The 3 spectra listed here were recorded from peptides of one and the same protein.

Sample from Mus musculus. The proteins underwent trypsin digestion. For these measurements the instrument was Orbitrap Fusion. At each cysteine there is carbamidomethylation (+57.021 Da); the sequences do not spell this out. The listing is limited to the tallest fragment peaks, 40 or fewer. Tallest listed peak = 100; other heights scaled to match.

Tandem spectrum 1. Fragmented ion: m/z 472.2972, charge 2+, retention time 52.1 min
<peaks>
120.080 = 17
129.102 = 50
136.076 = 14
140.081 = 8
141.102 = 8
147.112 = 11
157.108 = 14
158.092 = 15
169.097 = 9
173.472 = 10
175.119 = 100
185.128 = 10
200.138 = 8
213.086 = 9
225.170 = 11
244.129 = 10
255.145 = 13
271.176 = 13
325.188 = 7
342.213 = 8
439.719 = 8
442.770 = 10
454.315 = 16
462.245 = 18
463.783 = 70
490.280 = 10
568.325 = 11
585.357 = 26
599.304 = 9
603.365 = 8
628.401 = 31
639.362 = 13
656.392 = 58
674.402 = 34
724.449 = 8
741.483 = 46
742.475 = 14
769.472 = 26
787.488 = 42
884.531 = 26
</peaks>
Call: RLALMALR
Probability: 0.99
Marked peaks: 175.12: y1 | 463.78: prec-NH3^2 | 656.39: b6 | 741.48: a7 | 787.49: y7 | 674.40: y6 | 628.40: a6 | 769.47: b7 | 585.36: b5 | 454.32: b4 | 158.09: y1-NH3 | 157.11: y1-H2O | 639.36: b6-NH3 | 271.18: y2-NH3 | 568.33: b5-NH3 | 490.28: y4 | 185.13: LA internal | 603.37: y5 | 342.21: y3-NH3

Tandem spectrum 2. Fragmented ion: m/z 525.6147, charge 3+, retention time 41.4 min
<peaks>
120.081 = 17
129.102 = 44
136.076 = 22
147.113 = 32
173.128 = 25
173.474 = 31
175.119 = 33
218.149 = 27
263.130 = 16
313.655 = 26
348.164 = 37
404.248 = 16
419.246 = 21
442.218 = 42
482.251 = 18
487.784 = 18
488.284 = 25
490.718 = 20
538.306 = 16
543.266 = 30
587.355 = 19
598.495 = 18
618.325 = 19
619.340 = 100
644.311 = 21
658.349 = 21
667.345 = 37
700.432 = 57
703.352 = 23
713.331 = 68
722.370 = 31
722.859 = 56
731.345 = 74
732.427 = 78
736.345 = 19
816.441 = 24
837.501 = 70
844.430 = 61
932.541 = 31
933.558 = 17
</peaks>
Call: IQEETHHLVEAIR
Probability: 0.99
Marked peaks: 837.50: y7 | 700.43: y6 | 722.86: y12-NH3^2 | 667.35: y11^2 | 175.12: y1 | 722.37: y12-H2O^2 | 488.28: y4 | 644.31: b11^2 | 419.25: y7^2 | 658.35: y11-H2O^2 | 587.36: y5 | 487.78: y8^2 | 538.31: y9^2
Likely also present: RGNNTTSLLSQSVAK/3 at m/z 525.95, with 147.11: y1 | 218.15: y2 | 442.22: b4 | 543.27: b5 | 619.34: y6 | 731.35: b7 | 732.43: y7 | 844.43: b8 | 932.54: y9

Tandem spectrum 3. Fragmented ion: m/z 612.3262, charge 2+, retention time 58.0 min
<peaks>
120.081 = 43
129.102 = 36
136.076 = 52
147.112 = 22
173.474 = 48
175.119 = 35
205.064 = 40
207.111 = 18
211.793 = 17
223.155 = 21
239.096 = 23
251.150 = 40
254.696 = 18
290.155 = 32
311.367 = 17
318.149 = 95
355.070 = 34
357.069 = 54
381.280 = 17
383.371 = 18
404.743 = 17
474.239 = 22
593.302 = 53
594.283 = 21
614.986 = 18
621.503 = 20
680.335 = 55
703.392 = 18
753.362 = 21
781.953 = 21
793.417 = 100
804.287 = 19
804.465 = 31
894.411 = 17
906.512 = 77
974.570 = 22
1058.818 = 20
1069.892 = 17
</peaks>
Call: M(+15.99)GLILSPASYR
Probability: 0.99
Marked peaks: 793.42: y7 | 318.15: b3 | 906.51: y8 | 680.34: y6 | 593.30: y5 | 136.08: Imm-Y | 205.06: b2 | 175.12: y1 | 290.16: a3

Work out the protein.
Cytochrome P450 2J5 (Cyp2j5, O54749).

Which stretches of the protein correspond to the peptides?
RLALMALR (139-146), IQEETHHLVEAIR (159-171), MGLILSPASYR (484-494).

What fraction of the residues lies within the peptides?
The covered part amounts to 32 of 501 residues (6%).